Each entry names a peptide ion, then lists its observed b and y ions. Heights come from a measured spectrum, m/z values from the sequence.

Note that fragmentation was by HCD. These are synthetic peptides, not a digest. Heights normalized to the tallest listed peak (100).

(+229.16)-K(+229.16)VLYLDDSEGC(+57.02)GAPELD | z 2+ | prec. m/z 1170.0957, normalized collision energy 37
134.045 19 y1
247.129 33 y2
376.171 7 y3
473.224 99 y4
544.261 5 y5
587.428 100 b1
686.497 60 b2
696.911 51 b8++
761.432 68 b9++
789.943 58 b10++
799.581 73 b3
869.958 32 b11++
898.469 73 b12++
933.987 23 b13++
962.644 59 b4
1075.728 21 b5
1190.755 48 b6
1305.782 48 b7
1392.814 8 b8
1521.856 14 b9

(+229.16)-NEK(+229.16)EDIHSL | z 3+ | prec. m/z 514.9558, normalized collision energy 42
110.071 38 immonium H
132.102 3 y1
219.134 3 y2
344.213 1 b1
356.193 2 y3
415.760 3 b3++
473.256 2 b2
480.282 3 b4++
537.795 100 b5++
594.337 7 b6++
1074.583 1 b5

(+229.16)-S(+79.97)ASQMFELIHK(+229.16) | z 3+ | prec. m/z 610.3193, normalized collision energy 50
257.171 38 y2++
376.276 100 y1
397.169 13 b1
468.206 5 b2
513.335 60 y2
555.238 3 b3
626.419 10 y3
683.296 21 b4
739.503 2 y4
814.337 13 b5
868.545 1 y5
1090.448 1 b7

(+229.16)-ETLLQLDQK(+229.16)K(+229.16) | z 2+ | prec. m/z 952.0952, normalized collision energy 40
359.213 52 b1
376.276 100 y1
460.260 69 b2
545.355 28 y5++
573.345 64 b3
686.429 61 b4
733.534 14 y2
814.487 38 b5
861.592 52 y3
927.571 8 b6
976.619 16 y4
1042.598 38 b7
1089.703 16 y5
1170.657 10 b8
1217.762 19 y6
1330.846 14 y7

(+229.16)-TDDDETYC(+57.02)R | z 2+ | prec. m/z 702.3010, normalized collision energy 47
175.119 82 y1
331.218 13 b1
335.150 19 y2
446.245 37 b2
498.213 15 y3
561.272 46 b3
599.261 33 y4
676.299 100 b4
728.303 48 y5
805.341 46 b5
843.330 27 y6
906.389 12 b6
958.357 12 y7

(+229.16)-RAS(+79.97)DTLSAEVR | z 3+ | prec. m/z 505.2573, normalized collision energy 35
175.119 75 y1
193.639 9 b1++
229.158 4 b2++
274.187 100 y2
281.153 2 y5++
312.657 9 b3++
370.171 18 b4++
403.230 7 y3
420.694 6 b5++
474.267 19 y4
477.236 5 b6++
561.299 62 y5
620.792 10 b9++
674.383 20 y6
775.431 33 y7
890.458 6 y8